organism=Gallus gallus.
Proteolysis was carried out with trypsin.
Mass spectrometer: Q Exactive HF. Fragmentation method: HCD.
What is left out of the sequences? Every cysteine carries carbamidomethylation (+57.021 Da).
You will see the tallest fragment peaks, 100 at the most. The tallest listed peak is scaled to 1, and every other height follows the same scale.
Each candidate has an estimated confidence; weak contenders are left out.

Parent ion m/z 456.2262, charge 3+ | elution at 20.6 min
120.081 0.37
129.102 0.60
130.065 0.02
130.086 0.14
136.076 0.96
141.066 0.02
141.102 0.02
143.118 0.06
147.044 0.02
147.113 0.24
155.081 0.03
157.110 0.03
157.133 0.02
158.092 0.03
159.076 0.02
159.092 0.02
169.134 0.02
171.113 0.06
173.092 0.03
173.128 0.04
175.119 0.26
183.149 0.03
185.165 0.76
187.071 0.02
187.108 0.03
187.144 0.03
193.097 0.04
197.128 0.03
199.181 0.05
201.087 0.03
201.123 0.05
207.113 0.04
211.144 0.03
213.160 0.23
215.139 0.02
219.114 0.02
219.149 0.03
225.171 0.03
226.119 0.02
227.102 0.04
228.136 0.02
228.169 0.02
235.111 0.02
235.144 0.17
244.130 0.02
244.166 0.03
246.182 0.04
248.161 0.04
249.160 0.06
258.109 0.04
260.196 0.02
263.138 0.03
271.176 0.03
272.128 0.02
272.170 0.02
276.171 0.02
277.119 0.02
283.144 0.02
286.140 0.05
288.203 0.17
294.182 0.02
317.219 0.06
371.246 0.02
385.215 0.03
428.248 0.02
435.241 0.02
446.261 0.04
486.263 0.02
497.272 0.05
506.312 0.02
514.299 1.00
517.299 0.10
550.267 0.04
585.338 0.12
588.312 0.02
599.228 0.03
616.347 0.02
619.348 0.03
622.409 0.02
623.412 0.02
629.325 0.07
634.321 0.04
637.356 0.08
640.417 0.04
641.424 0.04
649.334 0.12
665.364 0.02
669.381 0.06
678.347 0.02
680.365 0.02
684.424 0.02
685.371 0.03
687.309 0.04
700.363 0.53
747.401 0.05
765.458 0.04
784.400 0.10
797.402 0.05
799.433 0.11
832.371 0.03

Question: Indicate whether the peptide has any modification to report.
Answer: None to report.

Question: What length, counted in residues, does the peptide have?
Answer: A total of 12 residues.

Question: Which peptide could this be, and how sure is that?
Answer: KWEEGGYAEGLK (0.99)

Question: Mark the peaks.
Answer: 136.076 is imm. Y, 129.102 is y_1-H2O, 147.113 is y_1, 130.086 is y_1-NH3, 517.299 is y_5, 317.219 is y_3, 446.261 is y_4, 687.309 is b_6, 158.092 is b_2^2, 832.371 is b_7-H2O, 428.248 is y_4-H2O, 159.092 is imm. W, 680.365 is y_6, 260.196 is y_2

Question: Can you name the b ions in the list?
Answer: b2 and b6.